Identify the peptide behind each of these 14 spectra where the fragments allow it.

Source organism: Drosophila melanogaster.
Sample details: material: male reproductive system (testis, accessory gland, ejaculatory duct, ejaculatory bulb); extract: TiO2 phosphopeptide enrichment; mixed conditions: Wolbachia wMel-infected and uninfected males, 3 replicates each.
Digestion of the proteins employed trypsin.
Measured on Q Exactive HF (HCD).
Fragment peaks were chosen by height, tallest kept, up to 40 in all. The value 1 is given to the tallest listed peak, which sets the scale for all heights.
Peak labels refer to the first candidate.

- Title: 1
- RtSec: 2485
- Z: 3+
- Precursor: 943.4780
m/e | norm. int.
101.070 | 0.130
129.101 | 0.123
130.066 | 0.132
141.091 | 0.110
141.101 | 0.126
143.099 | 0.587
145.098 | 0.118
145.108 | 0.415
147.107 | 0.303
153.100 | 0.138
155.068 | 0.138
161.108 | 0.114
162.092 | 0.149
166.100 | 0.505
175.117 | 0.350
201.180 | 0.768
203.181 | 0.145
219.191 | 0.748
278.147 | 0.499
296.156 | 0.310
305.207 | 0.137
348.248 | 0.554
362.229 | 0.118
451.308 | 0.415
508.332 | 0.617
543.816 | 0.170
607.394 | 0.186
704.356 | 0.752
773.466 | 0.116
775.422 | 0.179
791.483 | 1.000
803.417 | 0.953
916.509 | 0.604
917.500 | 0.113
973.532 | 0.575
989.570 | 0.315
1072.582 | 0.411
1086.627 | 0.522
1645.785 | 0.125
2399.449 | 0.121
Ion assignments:
- y1, 451.308
- y2, 508.332
- y3, 607.394
- y5, 791.483
- y7, 989.570
- y8, 1086.627
- y8^2+, 543.816
- b1, 362.229
- b7, 704.356
- b8, 803.417
- b9, 916.509
- b10, 973.532
- b11, 1072.582
- y5-18, 773.466
- a8, 775.422
- int PPT-18, 278.147
- int PPT, 296.156
- immonium Q, 101.070
- tag ion, 305.207
Likeliest peptide: (itraq8)-GGGGGGGVIGVSC(cam)GGQT(ph)PPTPSVGK(itraq8)
Est. probability: 70%
Competing matches: (itraq8)-GGGGGGGVIGVS(ph)C(cam)GGQTPPTPSVGK(itraq8) (prob. 20%)
The fragments leave the site open.

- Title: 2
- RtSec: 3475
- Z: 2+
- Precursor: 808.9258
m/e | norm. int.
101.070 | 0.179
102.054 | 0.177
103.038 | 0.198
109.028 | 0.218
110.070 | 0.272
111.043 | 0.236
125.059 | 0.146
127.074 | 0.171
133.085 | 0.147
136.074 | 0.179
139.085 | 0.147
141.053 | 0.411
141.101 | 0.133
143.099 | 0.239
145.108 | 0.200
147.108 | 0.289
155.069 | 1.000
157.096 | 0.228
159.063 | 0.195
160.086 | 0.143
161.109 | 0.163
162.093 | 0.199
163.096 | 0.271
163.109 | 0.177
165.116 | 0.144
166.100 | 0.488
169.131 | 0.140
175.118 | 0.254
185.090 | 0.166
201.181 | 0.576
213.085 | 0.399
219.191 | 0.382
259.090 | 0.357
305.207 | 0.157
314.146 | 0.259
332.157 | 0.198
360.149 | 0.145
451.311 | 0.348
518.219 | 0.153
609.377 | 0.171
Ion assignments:
- y1, 451.311
- y3, 609.377
- b2-18, 213.085
- b3-18, 360.149
- a1, 102.054
Likeliest peptide: (ac)-STFPSFADISAK(itraq8)
Est. probability: 60%
Competing matches: none of these (prob. 40%)

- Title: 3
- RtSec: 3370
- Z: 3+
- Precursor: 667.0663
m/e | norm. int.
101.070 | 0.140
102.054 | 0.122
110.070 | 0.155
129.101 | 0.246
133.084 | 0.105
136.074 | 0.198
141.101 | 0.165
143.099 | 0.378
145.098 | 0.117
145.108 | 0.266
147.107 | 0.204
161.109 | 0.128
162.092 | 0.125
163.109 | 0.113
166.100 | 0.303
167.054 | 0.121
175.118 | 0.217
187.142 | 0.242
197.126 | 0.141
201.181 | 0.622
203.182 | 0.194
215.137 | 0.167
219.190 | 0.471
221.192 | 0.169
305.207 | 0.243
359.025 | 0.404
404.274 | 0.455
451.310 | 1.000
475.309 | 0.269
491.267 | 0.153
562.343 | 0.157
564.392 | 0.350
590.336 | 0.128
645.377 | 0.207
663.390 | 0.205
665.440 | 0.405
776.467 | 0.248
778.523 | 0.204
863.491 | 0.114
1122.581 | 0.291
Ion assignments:
- y1, 451.310
- y2, 564.392
- y3, 665.440
- y4, 778.523
- b1, 404.274
- b2, 475.309
- b3, 562.343
- b4, 663.390
- b5, 776.467
- b6, 863.491
- b9, 1122.581
- b4-18, 645.377
- tag ion, 305.207
Likeliest peptide: (itraq8)-VASTLSSDGVLTIK(itraq8)
Est. probability: 99%
Mods: an iTRAQ 8-plex tag on the N-terminus and an iTRAQ 8-plex tag on K14; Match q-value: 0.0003; Species: Drosophila melanogaster

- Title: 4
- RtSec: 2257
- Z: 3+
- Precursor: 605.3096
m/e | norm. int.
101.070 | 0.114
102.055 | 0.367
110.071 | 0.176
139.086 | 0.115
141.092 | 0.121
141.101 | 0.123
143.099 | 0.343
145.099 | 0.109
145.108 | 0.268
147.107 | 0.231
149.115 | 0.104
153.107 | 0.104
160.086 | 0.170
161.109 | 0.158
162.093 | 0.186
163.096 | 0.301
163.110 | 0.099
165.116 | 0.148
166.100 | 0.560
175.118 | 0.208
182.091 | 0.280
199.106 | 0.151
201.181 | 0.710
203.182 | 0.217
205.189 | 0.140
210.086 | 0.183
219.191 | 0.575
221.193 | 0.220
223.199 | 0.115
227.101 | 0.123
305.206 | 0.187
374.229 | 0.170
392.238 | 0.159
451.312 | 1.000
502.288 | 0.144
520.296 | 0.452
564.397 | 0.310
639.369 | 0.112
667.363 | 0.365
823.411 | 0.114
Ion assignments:
- y1, 451.312
- y2, 564.397
- b1, 392.238
- b2, 520.296
- b3, 667.363
- b2-18, 502.288
- b5-98, 823.411
- a3, 639.369
- immonium Q, 101.070
- immonium E, 102.055
- tag ion, 305.206
Likeliest peptide: (itraq8)-SQFSS(ph)AEELK(itraq8)
Est. probability: 60%
Competing matches: (itraq8)-SQFS(ph)SAEELK(itraq8) (prob. 35%)
The fragments leave the site open.

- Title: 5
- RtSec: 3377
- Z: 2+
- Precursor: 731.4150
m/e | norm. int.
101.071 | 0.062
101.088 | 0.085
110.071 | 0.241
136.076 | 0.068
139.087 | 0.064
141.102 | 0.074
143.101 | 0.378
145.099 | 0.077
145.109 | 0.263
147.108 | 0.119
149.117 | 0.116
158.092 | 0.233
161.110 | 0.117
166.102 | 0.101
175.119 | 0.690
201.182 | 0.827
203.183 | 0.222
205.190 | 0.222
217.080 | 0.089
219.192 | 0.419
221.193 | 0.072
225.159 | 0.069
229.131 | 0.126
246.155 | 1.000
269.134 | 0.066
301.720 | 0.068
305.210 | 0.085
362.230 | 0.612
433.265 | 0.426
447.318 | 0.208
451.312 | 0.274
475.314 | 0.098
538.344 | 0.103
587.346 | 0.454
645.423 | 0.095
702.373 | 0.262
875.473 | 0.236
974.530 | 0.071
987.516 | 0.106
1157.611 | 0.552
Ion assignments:
- y1, 175.119
- y2, 246.155
- y5, 587.346
- y6, 702.373
- y9, 987.516
- b1, 362.230
- b2, 475.314
- b4, 645.423
- b6, 875.473
- b7, 974.530
- y1-17, 158.092
- y2-17, 229.131
- a2, 447.318
- tag ion, 305.210
Likeliest peptide: (itraq8)-GLGLDDVLEAR
Est. probability: 99%
Mods: an iTRAQ 8-plex tag on the N-terminus; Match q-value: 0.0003; Species: Drosophila melanogaster

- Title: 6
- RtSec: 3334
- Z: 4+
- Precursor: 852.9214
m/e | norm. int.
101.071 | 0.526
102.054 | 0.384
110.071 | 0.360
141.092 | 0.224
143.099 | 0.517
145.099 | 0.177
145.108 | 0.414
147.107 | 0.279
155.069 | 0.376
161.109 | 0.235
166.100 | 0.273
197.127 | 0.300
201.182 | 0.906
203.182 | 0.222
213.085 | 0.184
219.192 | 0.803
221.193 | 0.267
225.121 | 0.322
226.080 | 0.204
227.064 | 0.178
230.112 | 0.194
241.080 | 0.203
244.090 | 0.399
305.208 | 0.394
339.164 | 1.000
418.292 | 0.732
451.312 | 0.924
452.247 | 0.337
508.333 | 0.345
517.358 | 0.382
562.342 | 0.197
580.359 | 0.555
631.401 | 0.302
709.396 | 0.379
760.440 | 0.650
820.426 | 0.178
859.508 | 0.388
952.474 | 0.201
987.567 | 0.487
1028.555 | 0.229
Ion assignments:
- y1, 451.312
- y2, 580.359
- y3, 709.396
- y5, 952.474
- b1, 418.292
- b2, 517.358
- b3, 631.401
- b4, 760.440
- b5, 859.508
- b6, 987.567
- y2-18, 562.342
- y4-17, 820.426
- immonium Q, 101.071
- immonium E, 102.054
- immonium H, 110.071
- tag ion, 305.208
Likeliest peptide: (itraq8)-LVNEVQPPLHLES(ph)EEETQDQEEK(itraq8)
Est. probability: 55%
Competing matches: (itraq8)-LVNEVQPPLHLESEEET(ph)QDQEEK(itraq8) (prob. 30%)
The fragments leave the site open.
Species: Drosophila melanogaster

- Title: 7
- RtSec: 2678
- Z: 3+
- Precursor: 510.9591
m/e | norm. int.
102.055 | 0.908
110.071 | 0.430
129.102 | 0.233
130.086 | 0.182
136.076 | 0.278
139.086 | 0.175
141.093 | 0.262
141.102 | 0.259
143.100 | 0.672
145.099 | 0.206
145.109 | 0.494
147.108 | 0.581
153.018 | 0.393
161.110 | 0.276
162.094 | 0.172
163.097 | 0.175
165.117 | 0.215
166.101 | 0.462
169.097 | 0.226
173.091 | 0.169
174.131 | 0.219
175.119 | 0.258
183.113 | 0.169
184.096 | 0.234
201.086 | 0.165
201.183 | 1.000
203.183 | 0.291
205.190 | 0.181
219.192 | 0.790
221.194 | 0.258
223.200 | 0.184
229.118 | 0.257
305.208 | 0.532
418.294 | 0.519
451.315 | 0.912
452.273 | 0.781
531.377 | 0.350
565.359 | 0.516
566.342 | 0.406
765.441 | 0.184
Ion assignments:
- y1, 451.315
- y2, 566.342
- b1, 452.273
- b2, 565.359
- b4, 765.441
- immonium E, 102.055
- tag ion, 305.208
Likeliest peptide: (itraq8)-FLAEEADK(itraq8)
Est. probability: 99%
Mods: an iTRAQ 8-plex tag on the N-terminus and an iTRAQ 8-plex tag on K8; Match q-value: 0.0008

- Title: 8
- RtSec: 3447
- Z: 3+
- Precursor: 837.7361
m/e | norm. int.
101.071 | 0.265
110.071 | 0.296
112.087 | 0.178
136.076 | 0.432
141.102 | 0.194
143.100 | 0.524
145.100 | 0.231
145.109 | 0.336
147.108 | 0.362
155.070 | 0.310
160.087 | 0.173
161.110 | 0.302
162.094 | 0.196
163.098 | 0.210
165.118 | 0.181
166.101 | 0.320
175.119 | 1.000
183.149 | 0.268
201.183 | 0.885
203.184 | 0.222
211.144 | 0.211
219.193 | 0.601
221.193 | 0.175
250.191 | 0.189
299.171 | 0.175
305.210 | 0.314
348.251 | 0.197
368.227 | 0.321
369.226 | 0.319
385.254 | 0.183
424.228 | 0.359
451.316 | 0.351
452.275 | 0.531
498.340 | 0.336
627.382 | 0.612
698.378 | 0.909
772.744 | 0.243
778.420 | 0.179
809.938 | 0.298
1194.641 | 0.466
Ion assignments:
- y1, 175.119
- y3, 385.254
- y4, 498.340
- y5, 627.382
- y10, 1194.641
- b1, 452.275
- y3-17, 368.227
- b3-98, 698.378
- immonium Q, 101.071
- immonium R-17, 112.087
- immonium Y, 136.076
- tag ion, 305.210
Likeliest peptide: (itraq8)-FYT(ph)PRTS(ph)PNQLDELPIR
Est. probability: 80%
Competing matches: (itraq8)-FYT(ph)PRT(ph)SPNQLDELPIR (prob. 5%); none of these (prob. 15%)
The fragments leave the site open.

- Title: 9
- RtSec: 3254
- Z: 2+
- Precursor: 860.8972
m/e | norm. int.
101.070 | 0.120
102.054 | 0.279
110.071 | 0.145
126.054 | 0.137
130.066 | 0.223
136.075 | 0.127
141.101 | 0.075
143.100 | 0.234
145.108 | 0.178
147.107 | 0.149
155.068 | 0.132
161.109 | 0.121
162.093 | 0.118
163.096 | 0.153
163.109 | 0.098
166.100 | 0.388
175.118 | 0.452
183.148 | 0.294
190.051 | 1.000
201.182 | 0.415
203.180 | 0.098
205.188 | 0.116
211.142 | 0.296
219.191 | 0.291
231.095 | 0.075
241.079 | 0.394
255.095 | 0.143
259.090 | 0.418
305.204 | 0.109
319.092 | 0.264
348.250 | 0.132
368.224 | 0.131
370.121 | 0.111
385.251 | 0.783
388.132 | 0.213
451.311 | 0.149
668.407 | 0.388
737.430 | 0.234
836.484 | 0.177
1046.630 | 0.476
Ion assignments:
- y1, 175.118
- y3, 385.251
- y6, 668.407
- b1, 190.051
- b2, 319.092
- y3-17, 368.224
- y7-98, 737.430
- y8-98, 836.484
- y10-98, 1046.630
- b2-64, 255.095
- int EEE-18, 370.121
- int EEE, 388.132
- immonium E, 102.054
Likeliest peptide: (ac)-M(ox)EEEPLVS(ph)PSVPIR
Est. probability: 99%
Mods: acetylation on the N-terminus, oxidation on M1 and phosphorylation on S8; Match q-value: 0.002; Species: Drosophila melanogaster

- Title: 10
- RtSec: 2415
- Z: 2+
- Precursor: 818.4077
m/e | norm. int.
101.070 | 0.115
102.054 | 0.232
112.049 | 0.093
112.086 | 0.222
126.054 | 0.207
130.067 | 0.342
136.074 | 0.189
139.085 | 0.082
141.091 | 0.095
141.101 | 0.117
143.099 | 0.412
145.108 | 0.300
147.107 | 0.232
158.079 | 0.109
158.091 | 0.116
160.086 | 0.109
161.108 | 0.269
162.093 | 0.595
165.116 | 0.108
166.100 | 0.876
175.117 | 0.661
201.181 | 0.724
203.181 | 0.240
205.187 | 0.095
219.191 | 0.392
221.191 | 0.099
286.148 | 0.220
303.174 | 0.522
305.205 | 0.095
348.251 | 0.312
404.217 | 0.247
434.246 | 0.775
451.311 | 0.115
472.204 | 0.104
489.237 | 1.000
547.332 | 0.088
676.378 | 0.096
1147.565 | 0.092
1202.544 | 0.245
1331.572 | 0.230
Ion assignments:
- y1, 175.117
- y2, 303.174
- y4, 489.237
- y10, 1202.544
- b1, 434.246
- b2, 547.332
- b3, 676.378
- b7, 1147.565
- y1-17, 158.091
- y2-17, 286.148
- y8-17^2+, 472.204
- immonium Q, 101.070
- immonium E, 102.054
- immonium R-17, 112.086
Likeliest peptide: (itraq8)-ELENELDGEQR
Est. probability: 99%
Mods: an iTRAQ 8-plex tag on the N-terminus; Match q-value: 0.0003

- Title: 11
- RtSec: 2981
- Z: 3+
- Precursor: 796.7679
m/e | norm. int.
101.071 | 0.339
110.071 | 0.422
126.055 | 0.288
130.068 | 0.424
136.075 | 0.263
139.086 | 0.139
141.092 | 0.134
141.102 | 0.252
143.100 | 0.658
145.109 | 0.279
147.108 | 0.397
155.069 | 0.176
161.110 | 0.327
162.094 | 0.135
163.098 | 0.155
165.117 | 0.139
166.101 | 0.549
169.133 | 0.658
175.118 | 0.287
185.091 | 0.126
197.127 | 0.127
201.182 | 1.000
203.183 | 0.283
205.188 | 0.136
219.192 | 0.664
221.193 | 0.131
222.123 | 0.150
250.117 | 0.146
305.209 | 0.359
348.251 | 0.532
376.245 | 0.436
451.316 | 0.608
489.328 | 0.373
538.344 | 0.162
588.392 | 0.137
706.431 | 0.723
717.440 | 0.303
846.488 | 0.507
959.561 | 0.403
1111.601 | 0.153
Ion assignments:
- y1, 451.316
- y2, 538.344
- y4, 706.431
- b1, 376.245
- b2, 489.328
- b3, 588.392
- b4, 717.440
- b6, 959.561
- a1, 348.251
- tag ion, 305.209
Likeliest peptide: (itraq8)-AIVEEIST(ph)PVASTPASK(itraq8)
Est. probability: 35%
Competing matches: (itraq8)-AIVEEISTPVAST(ph)PASK(itraq8) (prob. 30%); (itraq8)-AIVEEISTPVAS(ph)TPASK(itraq8) (prob. 20%); (itraq8)-AIVEEIS(ph)TPVASTPASK(itraq8) (prob. 10%)
The fragments leave the site open.
Species: Drosophila melanogaster

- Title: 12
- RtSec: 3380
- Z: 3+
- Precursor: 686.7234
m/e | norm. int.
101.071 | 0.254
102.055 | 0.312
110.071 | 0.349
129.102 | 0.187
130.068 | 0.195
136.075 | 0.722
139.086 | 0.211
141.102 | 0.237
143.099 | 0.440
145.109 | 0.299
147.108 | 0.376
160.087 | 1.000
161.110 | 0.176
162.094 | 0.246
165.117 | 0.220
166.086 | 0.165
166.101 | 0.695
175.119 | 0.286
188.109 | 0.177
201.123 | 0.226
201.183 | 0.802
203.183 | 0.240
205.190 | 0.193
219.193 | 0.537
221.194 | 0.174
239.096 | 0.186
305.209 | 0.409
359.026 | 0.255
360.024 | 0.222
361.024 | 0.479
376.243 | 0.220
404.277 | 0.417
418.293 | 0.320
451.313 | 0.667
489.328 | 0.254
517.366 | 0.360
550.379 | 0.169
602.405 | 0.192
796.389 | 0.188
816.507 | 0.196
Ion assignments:
- y1, 451.313
- y2, 550.379
- b1, 404.277
- b2, 517.366
- immonium E, 102.055
- immonium Y, 136.075
Likeliest peptide: (itraq8)-VIYLEDDDVAAVK(itraq8)
Est. probability: 90%
Mods: an iTRAQ 8-plex tag on the N-terminus and an iTRAQ 8-plex tag on K13; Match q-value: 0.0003; Species: Drosophila melanogaster

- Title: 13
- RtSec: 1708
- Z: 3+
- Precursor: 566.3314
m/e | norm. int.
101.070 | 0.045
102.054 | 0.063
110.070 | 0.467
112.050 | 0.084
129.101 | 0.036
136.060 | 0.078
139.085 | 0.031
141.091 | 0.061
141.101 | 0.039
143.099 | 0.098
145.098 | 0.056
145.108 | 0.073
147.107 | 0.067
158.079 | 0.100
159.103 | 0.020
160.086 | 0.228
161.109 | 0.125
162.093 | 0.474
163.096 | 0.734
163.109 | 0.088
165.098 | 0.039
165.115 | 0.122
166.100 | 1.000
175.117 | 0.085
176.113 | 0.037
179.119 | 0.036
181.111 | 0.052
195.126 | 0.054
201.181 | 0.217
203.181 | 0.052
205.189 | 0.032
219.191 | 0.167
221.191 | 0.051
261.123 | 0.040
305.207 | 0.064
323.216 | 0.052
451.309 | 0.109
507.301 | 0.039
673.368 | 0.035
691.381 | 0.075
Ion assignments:
- y1, 451.309
- b2, 507.301
- b4, 691.381
- immonium H, 110.070
Likeliest peptide: (itraq8)-TTPSHVAFTK(itraq8)
Est. probability: 90%
Mods: an iTRAQ 8-plex tag on the N-terminus and an iTRAQ 8-plex tag on K10; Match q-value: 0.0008; Species: Drosophila melanogaster

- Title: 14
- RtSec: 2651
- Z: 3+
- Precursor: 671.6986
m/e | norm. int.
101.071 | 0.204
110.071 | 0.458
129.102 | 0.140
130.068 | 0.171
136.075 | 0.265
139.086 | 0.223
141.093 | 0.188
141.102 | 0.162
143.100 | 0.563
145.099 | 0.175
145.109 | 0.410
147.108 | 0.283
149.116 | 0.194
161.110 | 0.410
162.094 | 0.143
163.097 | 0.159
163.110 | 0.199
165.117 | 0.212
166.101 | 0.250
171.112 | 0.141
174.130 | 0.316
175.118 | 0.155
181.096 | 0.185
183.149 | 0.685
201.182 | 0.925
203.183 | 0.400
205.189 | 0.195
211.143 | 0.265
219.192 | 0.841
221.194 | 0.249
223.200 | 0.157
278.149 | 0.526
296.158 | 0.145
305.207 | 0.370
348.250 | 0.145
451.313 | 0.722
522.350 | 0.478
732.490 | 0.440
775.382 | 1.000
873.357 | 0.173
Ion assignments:
- y1, 451.313
- y2, 522.350
- y4, 732.490
- b5, 873.357
- b5-98, 775.382
- int PPT-18, 278.149
- int PPT, 296.158
- immonium Q, 101.071
Likeliest peptide: (itraq8)-SGQT(ph)DPPTIPIAK(itraq8)
Est. probability: 80%
Competing matches: (itraq8)-S(ph)GQTDPPTIPIAK(itraq8) (prob. 10%)
The fragments leave the site open.
Species: Drosophila melanogaster